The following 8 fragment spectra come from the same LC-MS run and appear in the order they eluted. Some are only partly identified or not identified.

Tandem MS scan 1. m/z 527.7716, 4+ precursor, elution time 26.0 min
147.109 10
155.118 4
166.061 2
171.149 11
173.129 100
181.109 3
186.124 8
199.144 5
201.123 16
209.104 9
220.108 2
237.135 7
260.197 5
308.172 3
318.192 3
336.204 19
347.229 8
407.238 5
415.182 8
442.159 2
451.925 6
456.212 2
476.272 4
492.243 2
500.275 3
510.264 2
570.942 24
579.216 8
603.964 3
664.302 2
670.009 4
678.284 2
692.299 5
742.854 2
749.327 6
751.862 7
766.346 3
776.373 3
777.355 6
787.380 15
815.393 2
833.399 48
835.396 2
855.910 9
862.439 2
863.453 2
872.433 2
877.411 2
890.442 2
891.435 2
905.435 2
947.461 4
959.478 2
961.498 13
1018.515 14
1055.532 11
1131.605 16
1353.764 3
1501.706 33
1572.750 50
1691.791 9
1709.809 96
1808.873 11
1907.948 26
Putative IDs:
  TVVVHAGTD(-18.01)DLGKGGNEESLK	low
  TVVVHAGTDD(-18.01)LGKGGNEESLK	very low
  TVVVHAGT(-18.01)DDLGKGGNEESLK	very low
Localization is not certain.
Annotation (top candidate): [(171.149, "int. VV-CO"), (173.129, "a2"), (181.109, "int. HA-CO"), (186.124, "int. GK"), (199.144, "int. VV"), (201.123, "b2"), (209.104, "int. HA"), (237.135, "int. VH"), (260.197, "y2"), (308.172, "int. VHA"), (336.204, "int. VVH"), (347.229, "y3"), (407.238, "int. VVHA"), (476.272, "y4"), (742.854, "y15-NH3^2+"), (776.373, "y7"), (815.393, "y8-H2O"), (833.399, "y8"), (862.439, "b9"), (961.498, "y9"), (1018.515, "y10"), (1131.605, "y11"), (1501.706, "y15"), (1572.750, "y16"), (1691.791, "y17-H2O"), (1709.809, "y17"), (1808.873, "y18"), (1907.948, "y19")]

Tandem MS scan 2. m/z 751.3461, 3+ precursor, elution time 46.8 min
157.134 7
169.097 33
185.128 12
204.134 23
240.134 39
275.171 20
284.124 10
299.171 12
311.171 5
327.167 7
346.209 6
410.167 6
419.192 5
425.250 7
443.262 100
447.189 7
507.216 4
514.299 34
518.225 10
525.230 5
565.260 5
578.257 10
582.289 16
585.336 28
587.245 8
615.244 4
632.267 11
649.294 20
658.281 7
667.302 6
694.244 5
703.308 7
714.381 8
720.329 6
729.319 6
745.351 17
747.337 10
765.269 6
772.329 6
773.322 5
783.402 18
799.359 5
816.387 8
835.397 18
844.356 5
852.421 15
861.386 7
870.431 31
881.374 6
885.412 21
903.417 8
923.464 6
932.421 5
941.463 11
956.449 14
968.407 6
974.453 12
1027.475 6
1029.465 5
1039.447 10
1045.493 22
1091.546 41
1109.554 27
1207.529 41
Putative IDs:
  IANPDAYASAAPAASS(+79.97)EAAPAAGK	very high
Annotation: [(157.134, "a2"), (169.097, "int. AP"), (185.128, "b2"), (204.134, "y2"), (240.134, "int. AAP"), (275.171, "y3"), (284.124, "int. PDA"), (299.171, "b3"), (311.171, "int. AAPA"), (327.167, "int. SAAP"), (346.209, "y4"), (443.262, "y5"), (447.189, "int. PDAY"), (514.299, "y6"), (518.225, "int. PDAYA"), (565.260, "b6-NH3"), (582.289, "b6"), (585.336, "y7"), (714.381, "y8"), (745.351, "b7"), (783.402, "y9-H3PO4"), (799.359, "b8-NH3"), (816.387, "b8"), (870.431, "y10-H3PO4"), (881.374, "y9"), (885.412, "b9-H2O"), (903.417, "b9"), (941.463, "y11-H3PO4"), (956.449, "b10-H2O"), (968.407, "y10"), (974.453, "b10"), (1027.475, "b11-H2O"), (1039.447, "y11"), (1045.493, "b11"), (1109.554, "y13-H3PO4"), (1207.529, "y13")]

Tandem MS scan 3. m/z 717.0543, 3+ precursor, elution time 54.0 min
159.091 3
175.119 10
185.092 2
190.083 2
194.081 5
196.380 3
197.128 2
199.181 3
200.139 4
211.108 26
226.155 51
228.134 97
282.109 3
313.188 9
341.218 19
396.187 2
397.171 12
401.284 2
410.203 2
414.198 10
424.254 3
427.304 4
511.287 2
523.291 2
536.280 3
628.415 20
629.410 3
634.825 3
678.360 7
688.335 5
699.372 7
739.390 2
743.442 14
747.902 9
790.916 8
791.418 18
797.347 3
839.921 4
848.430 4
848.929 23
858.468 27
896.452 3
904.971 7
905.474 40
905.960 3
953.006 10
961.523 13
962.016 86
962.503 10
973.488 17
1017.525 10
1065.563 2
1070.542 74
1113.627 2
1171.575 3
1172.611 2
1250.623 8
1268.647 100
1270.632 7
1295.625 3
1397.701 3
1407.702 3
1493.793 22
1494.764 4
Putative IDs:
  VQIIDSPKPTPN(+0.98)DDQVLIR	very high
Annotation: [(175.119, "y1"), (185.092, "int. SP"), (200.139, "a2"), (211.108, "b2-NH3"), (226.155, "int. PK"), (228.134, "b2"), (313.188, "int. SPK"), (341.218, "b3"), (401.284, "y3"), (424.254, "int. PKPT"), (628.415, "y5"), (634.825, "y11^2+"), (743.442, "y6"), (790.916, "y14^2+"), (839.921, "y15-NH3^2+"), (848.430, "y15^2+"), (858.468, "y7"), (896.452, "y16-NH3^2+"), (904.971, "y16^2+"), (953.006, "y17-NH3^2+"), (961.523, "y17^2+"), (973.488, "y8"), (1070.542, "y9"), (1171.575, "y10"), (1250.623, "y11-H2O"), (1268.647, "y11"), (1493.793, "y13")]

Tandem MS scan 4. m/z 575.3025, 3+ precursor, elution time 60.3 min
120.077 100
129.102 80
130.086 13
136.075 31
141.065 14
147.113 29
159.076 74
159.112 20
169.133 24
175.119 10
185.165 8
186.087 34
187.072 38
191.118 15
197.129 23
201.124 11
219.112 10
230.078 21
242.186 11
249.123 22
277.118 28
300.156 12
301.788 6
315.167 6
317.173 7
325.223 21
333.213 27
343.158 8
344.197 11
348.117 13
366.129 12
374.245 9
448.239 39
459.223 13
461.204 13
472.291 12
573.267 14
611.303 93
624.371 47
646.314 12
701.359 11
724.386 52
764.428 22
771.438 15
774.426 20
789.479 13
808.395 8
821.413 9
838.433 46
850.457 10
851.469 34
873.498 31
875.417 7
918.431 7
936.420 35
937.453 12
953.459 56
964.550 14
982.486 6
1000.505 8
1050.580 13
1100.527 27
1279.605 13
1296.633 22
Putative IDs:
  DALKPVFN(+0.98)NLYDSVK	moderate
  DALKPVFNN(+0.98)LYDSVK	very low
Localization is not certain.
Annotation (top candidate): [(129.102, "y1-H2O"), (130.086, "y1-NH3"), (136.075, "immonium Y"), (147.113, "y1"), (159.076, "a2"), (169.133, "int. PV-CO"), (187.072, "b2"), (197.129, "int. PV"), (230.078, "int. N(+0.98)N"), (242.186, "int. LK"), (300.156, "b3"), (325.223, "int. KPV"), (333.213, "y3"), (344.197, "int. PVF"), (348.117, "int. YDS-H2O"), (366.129, "int. YDS"), (448.239, "y4"), (459.223, "int. PVFN(+0.98)"), (472.291, "int. KPVF"), (573.267, "int. PVFN(+0.98)N"), (611.303, "y5"), (624.371, "b6"), (724.386, "y6"), (771.438, "b7"), (821.413, "y7-NH3"), (838.433, "y7"), (936.420, "y8-NH3"), (953.459, "y8"), (982.486, "b9-H2O"), (1000.505, "b9"), (1100.527, "y9"), (1279.605, "y11-NH3"), (1296.633, "y11")]

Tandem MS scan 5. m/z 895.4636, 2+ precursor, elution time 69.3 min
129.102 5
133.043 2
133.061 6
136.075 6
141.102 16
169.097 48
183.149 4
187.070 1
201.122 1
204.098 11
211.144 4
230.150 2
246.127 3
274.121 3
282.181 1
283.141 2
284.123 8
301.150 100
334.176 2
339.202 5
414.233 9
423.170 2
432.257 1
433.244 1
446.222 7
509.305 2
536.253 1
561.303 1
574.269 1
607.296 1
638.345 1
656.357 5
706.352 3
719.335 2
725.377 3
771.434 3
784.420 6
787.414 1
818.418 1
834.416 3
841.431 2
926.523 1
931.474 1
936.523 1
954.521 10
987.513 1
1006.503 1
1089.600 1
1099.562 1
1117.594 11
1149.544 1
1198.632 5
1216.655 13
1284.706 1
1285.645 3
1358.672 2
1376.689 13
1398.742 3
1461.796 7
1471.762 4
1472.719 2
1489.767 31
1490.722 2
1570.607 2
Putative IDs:
  TKTDPIQGLYVC(+57.02)LPAN	very high
Annotation: [(133.043, "immonium C(cam)"), (133.061, "y1"), (136.075, "immonium Y"), (141.102, "int. PA-CO"), (169.097, "int. PA"), (183.149, "int. PI-CO"), (187.070, "y2-NH3"), (204.098, "y2"), (211.144, "int. PI"), (230.150, "b2"), (246.127, "int. C(+57.02)L-CO"), (274.121, "int. C(+57.02)L"), (282.181, "int. LPA"), (283.141, "y3-H2O"), (284.123, "y3-NH3"), (301.150, "y3"), (334.176, "int. GLY"), (339.202, "int. PIQ"), (414.233, "y4"), (423.170, "int. YVC(+57.02)"), (433.244, "int. GLYV"), (446.222, "b4"), (509.305, "int. PIQGL"), (536.253, "int. LYVC(+57.02)"), (574.269, "y5"), (638.345, "b6-H2O"), (656.357, "b6"), (784.420, "b7"), (841.431, "b8"), (926.523, "a9"), (936.523, "b9-H2O"), (954.521, "b9"), (1006.503, "y9"), (1099.562, "b10-H2O"), (1117.594, "b10"), (1198.632, "b11-H2O"), (1216.655, "b11"), (1358.672, "b12-H2O"), (1376.689, "b12"), (1471.762, "b13-H2O"), (1489.767, "b13")]

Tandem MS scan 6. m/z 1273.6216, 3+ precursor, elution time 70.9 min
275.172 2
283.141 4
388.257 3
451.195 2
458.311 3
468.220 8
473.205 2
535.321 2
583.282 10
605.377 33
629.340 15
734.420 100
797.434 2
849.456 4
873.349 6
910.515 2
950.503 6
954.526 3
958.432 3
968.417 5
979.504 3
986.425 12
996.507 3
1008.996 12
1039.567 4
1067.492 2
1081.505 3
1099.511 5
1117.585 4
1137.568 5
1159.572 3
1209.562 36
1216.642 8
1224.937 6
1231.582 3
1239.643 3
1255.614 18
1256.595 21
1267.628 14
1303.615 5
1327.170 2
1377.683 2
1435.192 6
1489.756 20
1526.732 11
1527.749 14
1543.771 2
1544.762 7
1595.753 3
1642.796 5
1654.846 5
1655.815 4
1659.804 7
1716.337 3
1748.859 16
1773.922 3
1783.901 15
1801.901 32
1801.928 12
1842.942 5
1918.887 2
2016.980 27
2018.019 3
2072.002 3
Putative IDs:
  RVEMIPALEEATGEKFPPYDQLHTDETNAFLQK isolated at M+1	moderate
Annotation: [(275.172, "y2"), (388.257, "y3"), (473.205, "int. PPYD"), (535.321, "y4"), (629.340, "b5"), (797.434, "b7"), (910.515, "b8"), (950.503, "y8"), (1008.996, "y17^2+"), (1039.567, "b9"), (1137.568, "b20^2+"), (1239.643, "b11"), (1267.628, "precursor-NH3^3+"), (1303.615, "y11"), (1526.732, "b14"), (1527.749, "y13-NH3"), (1544.762, "y13"), (1642.796, "y14-NH3"), (1654.846, "b15"), (1659.804, "y14"), (1773.922, "a16"), (1783.901, "b16-H2O"), (1801.928, "b16"), (2016.980, "y17")]

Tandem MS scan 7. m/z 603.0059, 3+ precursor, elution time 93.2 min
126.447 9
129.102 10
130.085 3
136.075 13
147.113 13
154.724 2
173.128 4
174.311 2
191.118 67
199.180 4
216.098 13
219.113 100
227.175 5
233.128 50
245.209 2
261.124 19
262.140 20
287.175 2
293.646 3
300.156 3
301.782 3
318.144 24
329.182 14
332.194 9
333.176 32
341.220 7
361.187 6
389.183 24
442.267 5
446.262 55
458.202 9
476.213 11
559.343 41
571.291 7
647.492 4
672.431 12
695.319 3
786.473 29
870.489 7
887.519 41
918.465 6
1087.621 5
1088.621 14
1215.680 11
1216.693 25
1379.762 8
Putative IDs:
  AFIPYGASITNLILADK	very high
Annotation: [(129.102, "y1-H2O"), (130.085, "y1-NH3"), (136.075, "immonium Y"), (147.113, "y1"), (191.118, "a2"), (199.180, "int. LI-CO"), (216.098, "int. TN"), (219.113, "b2"), (227.175, "int. LI"), (233.128, "int. PY-CO"), (261.124, "int. PY"), (262.140, "y2"), (300.156, "int. LAD"), (318.144, "int. PYG"), (329.182, "int. ITN"), (332.194, "b3"), (333.176, "y3"), (341.220, "int. NLI"), (389.183, "int. PYGA"), (442.267, "int. ITNL"), (446.262, "y4"), (476.213, "int. PYGAS"), (559.343, "y5"), (672.431, "y6"), (786.473, "y7"), (870.489, "y8-NH3"), (887.519, "y8"), (1087.621, "y10"), (1215.680, "y12")]

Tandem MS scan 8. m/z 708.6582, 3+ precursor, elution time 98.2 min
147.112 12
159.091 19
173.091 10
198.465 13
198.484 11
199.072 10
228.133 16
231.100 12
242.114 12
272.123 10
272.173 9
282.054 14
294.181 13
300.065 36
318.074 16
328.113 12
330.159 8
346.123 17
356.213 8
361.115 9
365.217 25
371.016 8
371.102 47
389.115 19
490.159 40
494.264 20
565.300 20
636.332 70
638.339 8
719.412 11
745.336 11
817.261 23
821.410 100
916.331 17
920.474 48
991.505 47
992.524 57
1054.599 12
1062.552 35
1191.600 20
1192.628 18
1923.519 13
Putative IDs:
  C(+39.99)SSATDTEVQAAVNAAAEAFK	moderate
Annotation: [(147.112, "y1"), (173.091, "int. AT"), (228.133, "int. VQ"), (272.123, "int. AAE"), (294.181, "y2"), (300.065, "b3-H2O"), (318.074, "b3"), (328.113, "int. DTE-H2O"), (346.123, "int. DTE"), (361.115, "a4"), (365.217, "y3"), (371.102, "b4-H2O"), (389.115, "b4"), (490.159, "b5"), (494.264, "y4"), (565.300, "y5"), (636.332, "y6"), (817.261, "b8-H2O"), (821.410, "y8"), (916.331, "b9-H2O"), (920.474, "y9"), (991.505, "y10"), (1062.552, "y11")]

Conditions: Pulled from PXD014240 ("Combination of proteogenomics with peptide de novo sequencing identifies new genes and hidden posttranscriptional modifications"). Taxonomy: Sordaria macrospora. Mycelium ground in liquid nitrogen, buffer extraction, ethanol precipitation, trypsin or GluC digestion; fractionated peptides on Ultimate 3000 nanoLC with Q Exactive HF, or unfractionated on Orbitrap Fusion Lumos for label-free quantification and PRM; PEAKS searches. Recorded for this sample: strain: R19027 (wild type); genotype: wild type; genome: PRJNA391581; material: mycelium; time: 7 days; medium: BMM liquid medium; method: trypsin digestion, pH 8. For digestion, trypsin was used.